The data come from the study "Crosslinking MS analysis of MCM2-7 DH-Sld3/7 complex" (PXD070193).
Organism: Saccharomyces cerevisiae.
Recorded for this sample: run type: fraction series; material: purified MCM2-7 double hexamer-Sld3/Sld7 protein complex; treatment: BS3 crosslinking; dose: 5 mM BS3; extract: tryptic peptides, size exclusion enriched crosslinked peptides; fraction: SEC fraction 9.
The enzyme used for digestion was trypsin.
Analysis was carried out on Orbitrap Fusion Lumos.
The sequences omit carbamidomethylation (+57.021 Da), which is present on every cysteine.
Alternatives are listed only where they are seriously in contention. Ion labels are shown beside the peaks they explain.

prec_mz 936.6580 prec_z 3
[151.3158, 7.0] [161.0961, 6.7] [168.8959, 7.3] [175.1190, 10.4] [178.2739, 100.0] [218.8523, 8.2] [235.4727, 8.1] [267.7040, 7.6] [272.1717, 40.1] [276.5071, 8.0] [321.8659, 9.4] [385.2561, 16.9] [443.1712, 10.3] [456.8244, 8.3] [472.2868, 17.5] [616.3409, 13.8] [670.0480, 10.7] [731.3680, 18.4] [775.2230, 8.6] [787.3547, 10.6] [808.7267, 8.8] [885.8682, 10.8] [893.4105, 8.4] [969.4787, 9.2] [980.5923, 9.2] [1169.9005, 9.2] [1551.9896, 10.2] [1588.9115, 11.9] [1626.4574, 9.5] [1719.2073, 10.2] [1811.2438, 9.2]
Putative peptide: none found